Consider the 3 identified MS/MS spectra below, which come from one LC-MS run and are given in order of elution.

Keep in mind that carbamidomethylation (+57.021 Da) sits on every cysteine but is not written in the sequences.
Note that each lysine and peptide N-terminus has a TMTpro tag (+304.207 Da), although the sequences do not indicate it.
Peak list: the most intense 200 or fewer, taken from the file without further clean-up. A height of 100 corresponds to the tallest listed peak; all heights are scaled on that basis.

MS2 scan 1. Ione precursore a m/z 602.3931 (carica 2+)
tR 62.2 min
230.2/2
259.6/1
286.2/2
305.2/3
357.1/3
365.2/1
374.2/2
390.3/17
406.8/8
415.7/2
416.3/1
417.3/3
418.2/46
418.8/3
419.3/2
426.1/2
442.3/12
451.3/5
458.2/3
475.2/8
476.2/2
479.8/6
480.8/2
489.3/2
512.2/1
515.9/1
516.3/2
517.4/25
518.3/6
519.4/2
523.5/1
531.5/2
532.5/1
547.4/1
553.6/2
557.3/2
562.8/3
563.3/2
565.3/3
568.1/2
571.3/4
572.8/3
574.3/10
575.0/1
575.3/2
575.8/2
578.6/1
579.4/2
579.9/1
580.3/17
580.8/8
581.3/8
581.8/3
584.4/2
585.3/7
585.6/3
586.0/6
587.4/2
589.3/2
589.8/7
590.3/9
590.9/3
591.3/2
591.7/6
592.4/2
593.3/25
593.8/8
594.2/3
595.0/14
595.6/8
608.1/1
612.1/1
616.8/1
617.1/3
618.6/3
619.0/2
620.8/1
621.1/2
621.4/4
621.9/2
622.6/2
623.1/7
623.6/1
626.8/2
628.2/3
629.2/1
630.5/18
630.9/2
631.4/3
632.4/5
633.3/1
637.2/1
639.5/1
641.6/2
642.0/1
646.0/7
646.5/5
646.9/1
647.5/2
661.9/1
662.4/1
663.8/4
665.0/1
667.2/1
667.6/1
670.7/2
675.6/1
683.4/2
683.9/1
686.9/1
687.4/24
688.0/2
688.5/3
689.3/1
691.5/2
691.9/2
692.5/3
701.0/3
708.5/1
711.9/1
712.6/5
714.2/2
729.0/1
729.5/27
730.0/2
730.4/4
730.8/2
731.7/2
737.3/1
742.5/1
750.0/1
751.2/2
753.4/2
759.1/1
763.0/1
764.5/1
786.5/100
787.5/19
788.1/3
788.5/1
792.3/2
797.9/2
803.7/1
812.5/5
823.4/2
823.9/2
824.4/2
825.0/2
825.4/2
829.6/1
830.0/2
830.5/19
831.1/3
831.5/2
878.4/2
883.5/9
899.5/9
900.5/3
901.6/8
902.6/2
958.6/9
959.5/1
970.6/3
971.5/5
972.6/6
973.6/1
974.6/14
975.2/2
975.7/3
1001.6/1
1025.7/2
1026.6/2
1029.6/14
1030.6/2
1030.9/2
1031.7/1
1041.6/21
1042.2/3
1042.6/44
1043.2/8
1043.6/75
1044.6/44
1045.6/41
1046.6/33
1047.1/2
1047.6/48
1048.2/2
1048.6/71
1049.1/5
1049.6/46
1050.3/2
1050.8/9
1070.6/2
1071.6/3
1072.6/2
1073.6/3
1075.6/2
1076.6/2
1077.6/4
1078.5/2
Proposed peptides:
#1 IVIVTAGAR (confidence 0.99)
Mods: only the fixed ones; Precursor error: +3.7 ppm; From protein: L-lactate dehydrogenase (LDHC, F6R1L3)
Fragment ions: 786.5 (y8), 418.2 (b1), 729.5 (b4), 593.3 (prec-H2O++), 517.4 (b2), 687.4 (y7), 787.5 (y8 M+1), 830.5 (b5), 630.5 (b3), 390.3 (a1), 1029.6 (b8), 574.3 (y6), 958.6 (b7), 883.5 (b6-H2O), 901.6 (b6), 475.2 (y5), 518.3 (b2 M+1), 812.5 (b5-H2O), 357.1 (y4-NH3), 458.2 (y5-NH3), 1030.6 (b8 M+1), 374.2 (y4), 286.2 (y3-NH3), 902.6 (b6 M+1), 476.2 (y5 M+1), 959.5 (b7 M+1)

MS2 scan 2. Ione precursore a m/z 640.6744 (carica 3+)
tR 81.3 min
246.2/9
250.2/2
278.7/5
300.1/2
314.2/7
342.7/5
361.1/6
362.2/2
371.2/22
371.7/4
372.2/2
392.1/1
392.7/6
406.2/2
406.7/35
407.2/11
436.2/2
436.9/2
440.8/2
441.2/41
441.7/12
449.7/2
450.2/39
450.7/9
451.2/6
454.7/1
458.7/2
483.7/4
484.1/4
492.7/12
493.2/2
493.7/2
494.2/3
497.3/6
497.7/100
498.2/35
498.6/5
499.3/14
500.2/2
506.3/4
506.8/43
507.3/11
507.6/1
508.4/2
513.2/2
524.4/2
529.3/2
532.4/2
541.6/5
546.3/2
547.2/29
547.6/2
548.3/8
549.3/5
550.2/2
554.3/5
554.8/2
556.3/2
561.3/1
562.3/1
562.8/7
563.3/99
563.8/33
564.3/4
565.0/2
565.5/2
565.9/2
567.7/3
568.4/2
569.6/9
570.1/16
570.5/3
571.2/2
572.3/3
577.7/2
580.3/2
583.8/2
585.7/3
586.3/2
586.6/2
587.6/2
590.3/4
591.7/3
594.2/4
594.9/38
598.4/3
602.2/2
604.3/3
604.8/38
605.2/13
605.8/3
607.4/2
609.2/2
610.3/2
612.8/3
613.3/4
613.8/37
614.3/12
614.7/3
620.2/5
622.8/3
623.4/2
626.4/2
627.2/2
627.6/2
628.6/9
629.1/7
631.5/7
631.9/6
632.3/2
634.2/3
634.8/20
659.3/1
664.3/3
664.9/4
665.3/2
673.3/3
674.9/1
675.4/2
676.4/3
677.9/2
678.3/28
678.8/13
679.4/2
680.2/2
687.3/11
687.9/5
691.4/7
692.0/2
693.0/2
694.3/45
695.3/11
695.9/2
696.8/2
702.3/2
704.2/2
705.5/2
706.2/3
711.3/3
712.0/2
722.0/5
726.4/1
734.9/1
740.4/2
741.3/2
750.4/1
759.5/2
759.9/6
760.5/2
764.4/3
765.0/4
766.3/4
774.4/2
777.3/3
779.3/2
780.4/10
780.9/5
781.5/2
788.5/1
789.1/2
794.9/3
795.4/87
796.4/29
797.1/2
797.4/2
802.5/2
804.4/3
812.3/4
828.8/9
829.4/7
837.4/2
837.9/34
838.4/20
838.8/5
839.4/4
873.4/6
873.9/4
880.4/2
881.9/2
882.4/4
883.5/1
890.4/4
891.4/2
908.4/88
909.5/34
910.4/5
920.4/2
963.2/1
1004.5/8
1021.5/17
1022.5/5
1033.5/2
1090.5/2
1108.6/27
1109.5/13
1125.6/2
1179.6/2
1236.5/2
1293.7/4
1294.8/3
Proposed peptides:
#1 GHGAGGASILTFWDAR (confidence 0.99)
Mods: only the fixed ones; Precursor error: +2.0 ppm
Fragment ions: 497.7 (b9-H2O++), 563.3 (b10++), 908.4 (y7), 795.4 (y6), 694.3 (y5), 506.8 (b9++), 441.2 (b8-H2O++), 450.2 (b8++), 604.8 (b11-H2O++), 613.8 (b11++), 406.7 (b7++), 837.9 (b14++), 909.5 (y7 M+1), 547.2 (y4), 796.4 (y6 M+1), 678.3 (b12-H2O++), 1108.6 (y9), 371.2 (b6++), 634.8 (prec-H2O+++), 1021.5 (y8), 1109.5 (y9 M+1), 687.3 (b12++), 695.3 (y5 M+1), 246.2 (y2), 828.8 (b14-H2O++), 361.1 (y3), 1022.5 (y8 M+1), 812.3 (b7), 890.4 (y7-H2O), 590.3 (y10++), 1293.7 (y12), 1294.8 (y12 M+1), 777.3 (y6-H2O), 556.3 (b3), 1236.5 (y11), 1125.6 (b10), 1179.6 (y10), 891.4 (y7-H2O M+1)

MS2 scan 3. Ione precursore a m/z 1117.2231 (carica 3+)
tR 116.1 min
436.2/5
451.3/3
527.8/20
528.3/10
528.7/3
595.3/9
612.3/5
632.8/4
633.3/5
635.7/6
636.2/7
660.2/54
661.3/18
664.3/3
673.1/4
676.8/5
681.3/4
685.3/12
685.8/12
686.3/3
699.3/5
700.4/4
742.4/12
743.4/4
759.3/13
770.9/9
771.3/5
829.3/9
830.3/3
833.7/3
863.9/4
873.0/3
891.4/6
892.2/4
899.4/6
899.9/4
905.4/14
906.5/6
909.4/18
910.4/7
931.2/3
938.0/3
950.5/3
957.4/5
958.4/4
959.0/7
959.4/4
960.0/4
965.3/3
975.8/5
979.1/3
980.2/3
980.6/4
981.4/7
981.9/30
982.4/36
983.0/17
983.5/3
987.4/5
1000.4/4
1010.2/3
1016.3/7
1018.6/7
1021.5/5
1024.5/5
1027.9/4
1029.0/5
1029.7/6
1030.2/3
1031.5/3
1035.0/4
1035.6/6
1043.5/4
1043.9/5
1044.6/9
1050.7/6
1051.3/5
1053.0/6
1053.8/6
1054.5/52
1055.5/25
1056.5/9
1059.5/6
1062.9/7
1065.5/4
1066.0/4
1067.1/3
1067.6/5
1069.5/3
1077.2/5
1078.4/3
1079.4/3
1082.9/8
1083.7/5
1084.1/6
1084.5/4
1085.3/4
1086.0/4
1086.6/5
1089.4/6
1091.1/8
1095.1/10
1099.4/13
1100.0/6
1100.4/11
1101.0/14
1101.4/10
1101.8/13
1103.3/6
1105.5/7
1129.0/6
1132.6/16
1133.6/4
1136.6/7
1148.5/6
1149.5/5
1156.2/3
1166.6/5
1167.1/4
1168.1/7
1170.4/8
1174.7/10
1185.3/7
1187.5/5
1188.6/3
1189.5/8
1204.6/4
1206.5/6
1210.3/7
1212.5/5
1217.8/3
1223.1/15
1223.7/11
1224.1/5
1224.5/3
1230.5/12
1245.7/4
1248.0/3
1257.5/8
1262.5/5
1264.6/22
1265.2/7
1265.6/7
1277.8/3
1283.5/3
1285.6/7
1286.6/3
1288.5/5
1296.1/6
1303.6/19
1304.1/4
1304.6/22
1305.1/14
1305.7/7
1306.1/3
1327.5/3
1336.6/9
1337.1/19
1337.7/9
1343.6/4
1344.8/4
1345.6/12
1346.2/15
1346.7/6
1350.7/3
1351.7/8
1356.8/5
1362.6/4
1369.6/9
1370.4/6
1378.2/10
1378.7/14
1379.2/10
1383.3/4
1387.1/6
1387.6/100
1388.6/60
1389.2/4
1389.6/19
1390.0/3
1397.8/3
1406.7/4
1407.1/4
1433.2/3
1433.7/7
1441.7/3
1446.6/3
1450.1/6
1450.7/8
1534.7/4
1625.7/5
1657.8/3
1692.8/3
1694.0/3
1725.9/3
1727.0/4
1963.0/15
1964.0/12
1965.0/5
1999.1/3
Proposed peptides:
#1 MPMWSSYTVPQLGDTSPLPPTVPDCLR (confidence 0.90)
Mods: only the fixed ones; Precursor error: -1.3 ppm
Fragment ions: 1387.6 (b9), 1388.6 (b9 M+1), 660.2 (y5), 1054.5 (y9), 982.4 (y18++), 1055.5 (y9 M+1), 1264.6 (y11), 527.8 (y9++), 661.3 (y5 M+1), 1346.2 (b22++), 1963.0 (y18), 759.3 (y6), 1964.0 (y18 M+1), 742.4 (y6-NH3), 1336.6 (b22-H2O++), 1369.6 (b9-H2O), 1351.7 (y12), 1370.4 (b9-H2O M+1), 436.2 (b1), 1288.5 (b8), 1187.5 (b7), 1024.5 (b6), 957.4 (y8), 1343.6 (y24++), 743.4 (y6-NH3 M+1), 958.4 (y8 M+1), 664.3 (b3), 1031.5 (y19++), 1188.6 (b7 M+1)

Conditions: The sample comes from Macaca mulatta. The protein sample was treated with trypsin for digestion. Source instrument: Orbitrap Fusion. Fragments were measured at unit resolution, so match them within 0.5 m/z.